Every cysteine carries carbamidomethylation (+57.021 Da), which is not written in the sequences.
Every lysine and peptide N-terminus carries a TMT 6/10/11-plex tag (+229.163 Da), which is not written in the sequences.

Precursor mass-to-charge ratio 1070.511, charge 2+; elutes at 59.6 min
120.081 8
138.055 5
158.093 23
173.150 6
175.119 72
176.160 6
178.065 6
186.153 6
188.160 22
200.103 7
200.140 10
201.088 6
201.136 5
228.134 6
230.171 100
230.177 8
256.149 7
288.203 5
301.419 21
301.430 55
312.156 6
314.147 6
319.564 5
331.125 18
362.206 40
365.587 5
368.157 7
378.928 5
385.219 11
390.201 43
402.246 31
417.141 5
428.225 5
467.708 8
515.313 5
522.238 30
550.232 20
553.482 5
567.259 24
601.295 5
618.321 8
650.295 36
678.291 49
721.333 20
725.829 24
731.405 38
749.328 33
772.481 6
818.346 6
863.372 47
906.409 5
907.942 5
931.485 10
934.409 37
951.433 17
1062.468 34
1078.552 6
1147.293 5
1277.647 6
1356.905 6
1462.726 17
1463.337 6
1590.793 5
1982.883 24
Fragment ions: 175.12 -> y1; 288.20 -> y2; 402.25 -> y3; 618.32 -> y5; 731.41 -> y6; 931.49 -> y8; 1078.55 -> y9; 1277.65 -> y11; 1462.73 -> y13; 1590.79 -> y14; 390.20 -> b1; 550.23 -> b2; 678.29 -> b3; 749.33 -> b4; 863.37 -> b5; 934.41 -> b6; 1062.47 -> b7; 158.09 -> y1-NH3; 385.22 -> y3-NH3; 601.30 -> y5-NH3; 362.21 -> a1; 522.24 -> a2; 650.30 -> a3; 721.33 -> a4; 906.41 -> a6; 200.10 -> int QA; 200.14 -> int NL-CO; 201.09 -> int AE; 228.13 -> int NL; 314.15 -> int QAN; 331.13 -> int SEN; 120.08 -> imm F; 230.17 -> intact tag
Peptide: CCQANAQFAEISENLR - 99%
Chemical formula: C85[13C]4H143N26[15N]O30S2
Intensity explained: 71%
Cleavages seen: 13 of 15
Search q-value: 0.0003
Protein match: Breakpoint cluster region protein (Bcr, Q6PAJ1)
Location: 607-622
Taxon: Mus musculus
Order not fixed by the main ion series: A9-E10, S12-E13

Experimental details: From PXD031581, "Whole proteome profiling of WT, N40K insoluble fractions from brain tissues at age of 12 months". Biological source: Mus musculus. Conditions of this sample: run type: fraction series; material: hippocampus; time: 12 months of age; extract: RIPA-insoluble fraction (8 M urea, 2% SDS); tmt mix: wild type and N40K transgenic; fraction: 34. Proteins were subjected to digestion with trypsin. Fragmentation by HCD; spectra measured on Q Exactive HF.